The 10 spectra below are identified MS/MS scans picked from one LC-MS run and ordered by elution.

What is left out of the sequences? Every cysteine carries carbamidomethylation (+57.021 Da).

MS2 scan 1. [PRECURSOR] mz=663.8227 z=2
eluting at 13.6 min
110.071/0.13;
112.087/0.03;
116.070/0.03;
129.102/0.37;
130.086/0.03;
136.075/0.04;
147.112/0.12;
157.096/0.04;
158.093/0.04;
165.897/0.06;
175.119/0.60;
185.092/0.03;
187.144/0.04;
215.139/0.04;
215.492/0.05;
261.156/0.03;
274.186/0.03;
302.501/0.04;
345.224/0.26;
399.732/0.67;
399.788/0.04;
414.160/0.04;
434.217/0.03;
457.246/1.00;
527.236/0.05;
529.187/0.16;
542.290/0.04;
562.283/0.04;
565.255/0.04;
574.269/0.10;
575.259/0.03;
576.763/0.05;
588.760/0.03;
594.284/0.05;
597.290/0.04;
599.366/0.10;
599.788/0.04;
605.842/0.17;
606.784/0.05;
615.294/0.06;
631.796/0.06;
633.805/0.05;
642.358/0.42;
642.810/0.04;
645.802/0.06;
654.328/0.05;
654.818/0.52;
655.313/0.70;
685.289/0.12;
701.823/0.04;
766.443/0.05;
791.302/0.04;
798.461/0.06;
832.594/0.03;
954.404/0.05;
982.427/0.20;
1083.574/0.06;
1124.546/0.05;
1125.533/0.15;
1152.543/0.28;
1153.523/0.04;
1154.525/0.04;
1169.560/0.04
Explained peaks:
175.119 → y1 +R
274.186 → y2 +V
345.224 → y3 +A
642.358 → y6 +PAE
798.461 → y7 +R
399.732 → y7++
457.246 → y8++ +D
615.294 → y11++ +SND
185.092 → b2 +PS
414.160 → b4 +ND
529.187 → b5 +D
685.289 → b6 +R
982.427 → b9 +PAE
527.236 → b10++ +A
1152.543 → b11 +V
576.763 → b11++
158.093 → y1-NH3
1124.546 → y10-H2O
1125.533 → y10-NH3
606.784 → y11-NH3++
157.096 → a2
654.818 → parent-H2O++
655.313 → parent-NH3++
112.087 → immonium R-NH3
Proposed peptide: PSNDDRPAEAVR
Probability correct: 0.99
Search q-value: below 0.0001 | Precursor neutral mass: 1325.631 Da | Stretches of unproven order: N3-D4, P7-E9

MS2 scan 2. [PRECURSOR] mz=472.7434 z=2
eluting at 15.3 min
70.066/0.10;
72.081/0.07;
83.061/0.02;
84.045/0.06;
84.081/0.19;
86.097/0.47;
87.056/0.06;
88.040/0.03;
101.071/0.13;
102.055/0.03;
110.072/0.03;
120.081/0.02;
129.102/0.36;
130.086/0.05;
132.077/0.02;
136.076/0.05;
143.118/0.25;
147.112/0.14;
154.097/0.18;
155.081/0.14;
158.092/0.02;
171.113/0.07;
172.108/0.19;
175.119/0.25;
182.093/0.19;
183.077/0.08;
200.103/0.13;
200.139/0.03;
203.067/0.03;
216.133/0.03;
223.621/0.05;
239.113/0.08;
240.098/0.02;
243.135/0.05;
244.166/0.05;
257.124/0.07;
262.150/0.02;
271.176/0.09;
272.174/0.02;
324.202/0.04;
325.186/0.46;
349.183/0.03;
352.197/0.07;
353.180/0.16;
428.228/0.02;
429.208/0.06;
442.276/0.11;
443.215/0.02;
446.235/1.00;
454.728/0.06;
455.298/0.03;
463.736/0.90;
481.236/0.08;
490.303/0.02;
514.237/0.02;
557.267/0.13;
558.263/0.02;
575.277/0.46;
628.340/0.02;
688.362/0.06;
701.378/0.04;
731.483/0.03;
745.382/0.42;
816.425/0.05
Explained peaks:
175.119 → y1 +R
262.150 → y2 +S
349.183 → y3 +S
446.235 → y4 +P
223.621 → y4++
575.277 → y5 +E
688.362 → y6 +I
745.382 → y7 +G
816.425 → y8 +A
200.103 → b2 +QA
257.124 → b3 +G
158.092 → y1-NH3
428.228 → y4-H2O
429.208 → y4-NH3
557.267 → y5-H2O
182.093 → b2-H2O
183.077 → b2-NH3
239.113 → b3-H2O
240.098 → b3-NH3
352.197 → b4-H2O
353.180 → b4-NH3
481.236 → b5-H2O
101.071 → a1
172.108 → a2
463.736 → parent-H2O++
143.118 → internal-GI-CO
171.113 → internal-GI
243.135 → internal-IE
70.066 → immonium P
84.045 → immonium E-H2O
86.097 → immonium L/I
102.055 → immonium E
Proposed peptide: QAGIEPSSR
Probability correct: 0.99
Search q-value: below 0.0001 | Protein's organism: Nasonia vitripennis | Precursor neutral mass: 943.472 Da | Stretches of unproven order: none

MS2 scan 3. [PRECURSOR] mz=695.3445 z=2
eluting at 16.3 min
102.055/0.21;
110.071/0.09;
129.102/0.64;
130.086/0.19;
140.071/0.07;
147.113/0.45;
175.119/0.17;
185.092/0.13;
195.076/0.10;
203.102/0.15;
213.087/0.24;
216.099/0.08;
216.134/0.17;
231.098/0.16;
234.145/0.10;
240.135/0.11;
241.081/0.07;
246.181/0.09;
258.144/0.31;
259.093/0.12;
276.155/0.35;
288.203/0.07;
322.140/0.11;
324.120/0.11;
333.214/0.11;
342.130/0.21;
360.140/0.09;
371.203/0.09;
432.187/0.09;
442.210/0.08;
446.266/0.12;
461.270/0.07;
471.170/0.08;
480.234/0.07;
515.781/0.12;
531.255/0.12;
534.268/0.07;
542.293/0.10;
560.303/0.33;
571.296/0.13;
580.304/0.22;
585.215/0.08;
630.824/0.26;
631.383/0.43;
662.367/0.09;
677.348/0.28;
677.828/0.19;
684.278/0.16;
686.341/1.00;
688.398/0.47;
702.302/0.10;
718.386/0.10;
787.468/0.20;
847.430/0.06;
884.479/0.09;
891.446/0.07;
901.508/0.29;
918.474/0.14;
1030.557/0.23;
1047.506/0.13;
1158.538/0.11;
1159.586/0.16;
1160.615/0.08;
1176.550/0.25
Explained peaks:
147.113 → y1 +K
276.155 → y2 +E
446.266 → y4 +GI
560.303 → y5 +N
688.398 → y6 +K
787.468 → y7 +V
901.508 → y8 +N
1030.557 → y9 +E
515.781 → y9++
1159.586 → y10 +E
580.304 → y10++
630.824 → y11++ +T
231.098 → b2 +ET
360.140 → b3 +E
702.302 → b6 +ENV
129.102 → y1-H2O
130.086 → y1-NH3
258.144 → y2-H2O
542.293 → y5-H2O
884.479 → y8-NH3
571.296 → y10-H2O++
213.087 → b2-H2O
342.130 → b3-H2O
471.170 → b4-H2O
585.215 → b5-H2O
684.278 → b6-H2O
102.055 → a1
203.102 → a2
686.341 → parent-H2O++
241.081 → internal-EE-H2O
259.093 → internal-EE
Proposed peptide: ETEENVKNGIEK
Probability correct: 0.99
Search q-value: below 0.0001 | Protein's organism: Nasonia vitripennis | Precursor neutral mass: 1388.674 Da | Stretches of unproven order: G9-I10

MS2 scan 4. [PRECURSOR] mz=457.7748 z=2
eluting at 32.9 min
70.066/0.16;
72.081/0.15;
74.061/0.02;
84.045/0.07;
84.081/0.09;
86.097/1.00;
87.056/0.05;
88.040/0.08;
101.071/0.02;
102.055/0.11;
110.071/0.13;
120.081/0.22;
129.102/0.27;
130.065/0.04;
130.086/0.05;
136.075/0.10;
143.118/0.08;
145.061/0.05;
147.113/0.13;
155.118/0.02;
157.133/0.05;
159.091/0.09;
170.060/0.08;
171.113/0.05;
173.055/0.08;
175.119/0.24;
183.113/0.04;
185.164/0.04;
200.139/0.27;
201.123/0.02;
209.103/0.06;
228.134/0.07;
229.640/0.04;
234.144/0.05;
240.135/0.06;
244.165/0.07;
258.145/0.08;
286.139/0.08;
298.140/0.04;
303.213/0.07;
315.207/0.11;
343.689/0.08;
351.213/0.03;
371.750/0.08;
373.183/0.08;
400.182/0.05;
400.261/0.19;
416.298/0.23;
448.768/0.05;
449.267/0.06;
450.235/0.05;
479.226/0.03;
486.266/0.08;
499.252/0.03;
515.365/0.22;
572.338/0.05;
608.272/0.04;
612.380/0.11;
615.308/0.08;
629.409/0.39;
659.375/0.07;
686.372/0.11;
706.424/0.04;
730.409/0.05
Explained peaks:
175.119 → y1 +R
303.213 → y2 +K
416.298 → y3 +L
515.365 → y4 +V
629.409 → y5 +N
315.207 → y5++
371.750 → y6++ +L
400.261 → y7++ +G
173.055 → b2 +DG
286.139 → b3 +L
400.182 → b4 +N
499.252 → b5 +V
612.380 → y5-NH3
88.040 → a1
145.061 → a2
258.145 → a3
448.768 → parent-H2O++
143.118 → internal-GL-CO
171.113 → internal-GL
200.139 → internal-LN-CO
228.134 → internal-LN
72.081 → immonium V
84.081 → immonium K-NH3
86.097 → immonium L/I
87.056 → immonium N
Proposed peptide: DGLNVLKR
Probability correct: 0.99
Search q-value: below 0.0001 | Protein's organism: Nasonia vitripennis | Precursor neutral mass: 913.535 Da | Stretches of unproven order: none

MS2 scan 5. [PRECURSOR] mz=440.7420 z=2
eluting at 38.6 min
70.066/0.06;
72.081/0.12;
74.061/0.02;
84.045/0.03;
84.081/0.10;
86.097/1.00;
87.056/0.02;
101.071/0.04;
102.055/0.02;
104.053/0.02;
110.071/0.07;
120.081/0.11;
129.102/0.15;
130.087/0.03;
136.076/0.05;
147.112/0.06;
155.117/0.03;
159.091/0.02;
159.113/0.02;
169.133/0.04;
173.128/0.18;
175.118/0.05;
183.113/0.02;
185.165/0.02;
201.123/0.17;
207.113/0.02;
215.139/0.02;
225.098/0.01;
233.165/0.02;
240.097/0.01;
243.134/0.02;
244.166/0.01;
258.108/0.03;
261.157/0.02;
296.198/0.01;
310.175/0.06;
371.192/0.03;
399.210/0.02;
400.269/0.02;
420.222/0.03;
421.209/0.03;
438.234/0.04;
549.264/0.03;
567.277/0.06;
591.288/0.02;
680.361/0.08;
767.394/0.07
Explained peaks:
147.112 → y1 +K
310.175 → y2 +Y
438.234 → y3 +Q
567.277 → y4 +E
680.361 → y5 +L
767.394 → y6 +S
201.123 → b2 +LS
129.102 → y1-H2O
130.087 → y1-NH3
420.222 → y3-H2O
421.209 → y3-NH3
549.264 → y4-H2O
183.113 → b2-H2O
296.198 → b3-H2O
173.128 → a2
215.139 → internal-LE-CO
240.097 → internal-EQ-H2O
243.134 → internal-LE
258.108 → internal-EQ
371.192 → internal-LEQ
84.045 → immonium E-H2O
84.081 → immonium K-NH3
86.097 → immonium L/I
101.071 → immonium Q
102.055 → immonium E
136.076 → immonium Y
Proposed peptide: LSLEQYK
Probability correct: 0.99
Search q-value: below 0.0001 | Protein's organism: Nasonia vitripennis | Precursor neutral mass: 879.469 Da | Stretches of unproven order: none

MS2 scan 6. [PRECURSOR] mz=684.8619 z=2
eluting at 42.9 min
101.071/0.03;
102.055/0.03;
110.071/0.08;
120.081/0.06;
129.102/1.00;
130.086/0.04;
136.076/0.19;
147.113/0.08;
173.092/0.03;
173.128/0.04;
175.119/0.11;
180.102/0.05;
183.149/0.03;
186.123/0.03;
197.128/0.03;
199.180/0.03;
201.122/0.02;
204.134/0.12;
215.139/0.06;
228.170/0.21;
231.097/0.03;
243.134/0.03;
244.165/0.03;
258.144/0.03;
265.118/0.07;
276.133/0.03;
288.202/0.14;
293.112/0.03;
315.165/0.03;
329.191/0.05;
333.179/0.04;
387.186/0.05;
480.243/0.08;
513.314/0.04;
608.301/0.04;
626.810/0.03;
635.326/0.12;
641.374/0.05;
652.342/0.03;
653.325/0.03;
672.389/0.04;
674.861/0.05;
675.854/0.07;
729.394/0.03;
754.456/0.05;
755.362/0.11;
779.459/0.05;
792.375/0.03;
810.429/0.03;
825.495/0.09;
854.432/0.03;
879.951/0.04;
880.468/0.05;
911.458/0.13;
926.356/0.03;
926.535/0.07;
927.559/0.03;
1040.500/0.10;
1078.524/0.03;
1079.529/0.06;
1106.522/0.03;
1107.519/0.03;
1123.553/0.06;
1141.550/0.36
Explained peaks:
147.113 → y1 +K
204.134 → y2 +G
333.179 → y3 +E
480.243 → y4 +F
608.301 → y5 +Q
854.432 → y7 +VF
911.458 → y8 +G
1040.500 → y9 +E
1141.550 → y10 +T
635.326 → y11++ +K
228.170 → b2 +VK
129.102 → y1-H2O
130.086 → y1-NH3
186.123 → y2-H2O
315.165 → y3-H2O
626.810 → y11-NH3++
675.854 → parent-H2O++
387.186 → internal-TEGV
101.071 → immonium Q
102.055 → immonium E
120.081 → immonium F
Proposed peptide: VKTEGVFQFEGK
Probability correct: 0.99
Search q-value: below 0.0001 | Protein's organism: Nasonia vitripennis | Precursor neutral mass: 1367.709 Da | Stretches of unproven order: V6-F7

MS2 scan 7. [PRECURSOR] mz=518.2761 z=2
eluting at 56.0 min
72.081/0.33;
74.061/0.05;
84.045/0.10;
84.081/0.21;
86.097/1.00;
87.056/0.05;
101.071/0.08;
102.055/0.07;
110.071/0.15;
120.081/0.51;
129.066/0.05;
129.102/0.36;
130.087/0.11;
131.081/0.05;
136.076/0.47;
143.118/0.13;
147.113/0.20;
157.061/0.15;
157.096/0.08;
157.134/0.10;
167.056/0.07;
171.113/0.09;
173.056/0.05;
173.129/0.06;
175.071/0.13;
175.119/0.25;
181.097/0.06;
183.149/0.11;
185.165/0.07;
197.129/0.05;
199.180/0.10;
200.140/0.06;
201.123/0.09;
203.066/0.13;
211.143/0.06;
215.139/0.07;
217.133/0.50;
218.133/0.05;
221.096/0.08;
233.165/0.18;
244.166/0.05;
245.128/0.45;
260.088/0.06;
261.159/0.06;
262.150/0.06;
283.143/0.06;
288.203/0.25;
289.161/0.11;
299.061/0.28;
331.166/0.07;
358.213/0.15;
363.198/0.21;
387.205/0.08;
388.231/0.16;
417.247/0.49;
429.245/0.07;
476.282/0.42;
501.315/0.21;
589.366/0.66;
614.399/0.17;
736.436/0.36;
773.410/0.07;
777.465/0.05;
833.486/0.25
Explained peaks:
175.119 → y1 +R
262.150 → y2 +S
363.198 → y3 +T
476.282 → y4 +I
589.366 → y5 +L
736.436 → y6 +F
833.486 → y7 +P
417.247 → y7++
203.066 → b2 +SD
175.071 → a2
197.129 → internal-IT-H2O
215.139 → internal-IT
217.133 → internal-PF-CO
233.165 → internal-FL-CO
245.128 → internal-PF
261.159 → internal-FL
358.213 → internal-PFL
74.061 → immonium T
86.097 → immonium L/I
120.081 → immonium F
Proposed peptide: SDPFLITSR
Probability correct: 0.99
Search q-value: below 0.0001 | Protein's organism: Nasonia vitripennis | Precursor neutral mass: 1034.538 Da | Stretches of unproven order: S1-D2

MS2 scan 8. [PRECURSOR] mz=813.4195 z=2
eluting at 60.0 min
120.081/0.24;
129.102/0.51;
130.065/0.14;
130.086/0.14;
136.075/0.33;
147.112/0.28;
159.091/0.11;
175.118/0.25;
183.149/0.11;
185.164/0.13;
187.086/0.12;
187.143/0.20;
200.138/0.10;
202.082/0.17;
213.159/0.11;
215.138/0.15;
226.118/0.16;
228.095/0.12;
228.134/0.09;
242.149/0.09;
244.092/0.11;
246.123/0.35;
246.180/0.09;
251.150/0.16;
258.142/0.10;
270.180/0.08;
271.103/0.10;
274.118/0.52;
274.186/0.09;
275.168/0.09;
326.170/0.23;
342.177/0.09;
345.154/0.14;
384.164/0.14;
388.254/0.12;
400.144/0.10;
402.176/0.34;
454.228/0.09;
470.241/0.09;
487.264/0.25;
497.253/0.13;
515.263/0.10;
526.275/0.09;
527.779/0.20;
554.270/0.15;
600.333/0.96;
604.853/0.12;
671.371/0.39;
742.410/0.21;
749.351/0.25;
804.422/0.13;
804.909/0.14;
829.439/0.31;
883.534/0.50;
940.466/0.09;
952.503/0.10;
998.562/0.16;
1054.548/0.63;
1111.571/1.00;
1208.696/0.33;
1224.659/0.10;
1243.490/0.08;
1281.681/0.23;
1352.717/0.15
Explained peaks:
147.112 → y1 +K
275.168 → y2 +Q
388.254 → y3 +L
600.333 → y5 +PD
671.371 → y6 +A
742.410 → y7 +A
829.439 → y8 +S
1054.548 → y10 +PQ
527.779 → y10++
1111.571 → y11 +G
1224.659 → y12 +L
1281.681 → y13 +G
1352.717 → y14 +A
274.118 → b2 +SW
345.154 → b3 +A
402.176 → b4 +G
515.263 → b5 +L
129.102 → y1-H2O
130.086 → y1-NH3
258.142 → y2-NH3
940.466 → y9-NH3
384.164 → b4-H2O
497.253 → b5-H2O
554.270 → b6-H2O
246.123 → a2
487.264 → a5
804.909 → parent-NH3++
226.118 → internal-PQ
228.134 → internal-GLG
242.149 → internal-LQ
326.170 → internal-PDL
454.228 → internal-PDLQ
159.091 → immonium W
Proposed peptide: SWAGLGPQSAAPDLQK
Probability correct: 0.99
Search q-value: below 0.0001 | Precursor neutral mass: 1624.824 Da | Stretches of unproven order: S1-W2, P7-Q8, P12-D13

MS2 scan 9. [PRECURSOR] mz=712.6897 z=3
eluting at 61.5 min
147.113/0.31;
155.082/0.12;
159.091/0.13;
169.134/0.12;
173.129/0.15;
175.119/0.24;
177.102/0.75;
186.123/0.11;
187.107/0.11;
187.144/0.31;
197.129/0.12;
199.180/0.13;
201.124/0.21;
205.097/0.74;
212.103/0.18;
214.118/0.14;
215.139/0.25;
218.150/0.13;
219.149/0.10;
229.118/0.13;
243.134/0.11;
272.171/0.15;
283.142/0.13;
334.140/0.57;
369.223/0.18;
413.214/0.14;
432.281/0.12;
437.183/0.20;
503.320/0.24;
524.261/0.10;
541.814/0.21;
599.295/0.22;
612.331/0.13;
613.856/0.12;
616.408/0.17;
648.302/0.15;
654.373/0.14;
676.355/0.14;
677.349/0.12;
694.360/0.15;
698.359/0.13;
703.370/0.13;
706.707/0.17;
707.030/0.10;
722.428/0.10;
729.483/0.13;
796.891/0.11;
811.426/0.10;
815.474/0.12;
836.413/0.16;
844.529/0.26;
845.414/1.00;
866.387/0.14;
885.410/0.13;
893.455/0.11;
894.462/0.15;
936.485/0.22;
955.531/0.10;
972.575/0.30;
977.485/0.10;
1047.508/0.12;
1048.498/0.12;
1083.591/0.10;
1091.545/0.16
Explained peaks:
147.113 → y1 +K
413.214 → y3 +HE
599.295 → y4 +W
698.359 → y5 +V
796.891 → y14++
845.414 → y15++ +P
205.097 → b2 +GF
334.140 → b3 +E
836.413 → y15-H2O++
893.455 → y16-NH3++
177.102 → a2
159.091 → immonium W
Proposed peptide: GFEIPNEGSSGHLLVWHEK
Probability correct: 0.90
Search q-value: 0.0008 | Protein's organism: Nasonia vitripennis | Precursor neutral mass: 2135.047 Da | Stretches of unproven order: G1-F2, N6-L14, H17-E18

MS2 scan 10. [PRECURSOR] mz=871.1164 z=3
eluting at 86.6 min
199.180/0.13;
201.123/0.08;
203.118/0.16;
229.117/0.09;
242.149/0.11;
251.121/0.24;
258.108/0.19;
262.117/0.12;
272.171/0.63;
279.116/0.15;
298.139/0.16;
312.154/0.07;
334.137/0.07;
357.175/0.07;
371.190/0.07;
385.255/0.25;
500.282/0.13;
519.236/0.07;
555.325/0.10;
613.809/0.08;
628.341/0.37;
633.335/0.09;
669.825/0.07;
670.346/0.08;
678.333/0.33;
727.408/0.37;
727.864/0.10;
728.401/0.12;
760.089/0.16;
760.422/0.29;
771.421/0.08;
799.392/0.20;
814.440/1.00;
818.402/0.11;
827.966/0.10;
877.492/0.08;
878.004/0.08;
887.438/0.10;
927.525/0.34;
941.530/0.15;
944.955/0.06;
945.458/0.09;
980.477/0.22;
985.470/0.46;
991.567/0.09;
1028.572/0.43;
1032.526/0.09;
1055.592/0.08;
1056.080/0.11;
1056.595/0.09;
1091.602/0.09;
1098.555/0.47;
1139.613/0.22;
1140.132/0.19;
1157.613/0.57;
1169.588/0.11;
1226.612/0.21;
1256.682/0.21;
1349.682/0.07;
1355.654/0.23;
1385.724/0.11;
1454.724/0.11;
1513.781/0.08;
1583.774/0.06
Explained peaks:
272.171 → y2 +PR
385.255 → y3 +I
500.282 → y4 +D
628.341 → y5 +Q
727.408 → y6 +V
814.440 → y7 +S
927.525 → y8 +L
1028.572 → y9 +T
1157.613 → y10 +E
1256.682 → y11 +V
1385.724 → y12 +E
1513.781 → y13 +Q
555.325 → b6
670.346 → b7 +D
799.392 → b8 +E
985.470 → b9 +W
1098.555 → b10 +L
1226.612 → b11 +Q
613.809 → b11++
1355.654 → b12 +E
678.333 → b12++
1454.724 → b13 +V
727.864 → b13++
1583.774 → b14 +E
1139.613 → y10-H2O
201.123 → internal-LS
229.117 → internal-EV
242.149 → internal-LQ
258.108 → internal-QE
357.175 → internal-QEV
371.190 → internal-LQE
Proposed peptide: KGGVNVDEWLQEVETLSVQDIPR
Probability correct: 0.99
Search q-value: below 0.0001 | Precursor neutral mass: 2610.327 Da | Stretches of unproven order: K1-V6, P22-R23

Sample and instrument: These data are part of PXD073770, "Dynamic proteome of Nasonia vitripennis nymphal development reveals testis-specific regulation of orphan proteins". Source organism: Nasonia vitripennis. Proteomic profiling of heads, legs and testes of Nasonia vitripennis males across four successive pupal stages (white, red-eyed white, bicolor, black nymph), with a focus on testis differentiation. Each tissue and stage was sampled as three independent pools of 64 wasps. Proteolysis: trypsin. MS/MS acquired on Q Exactive HF.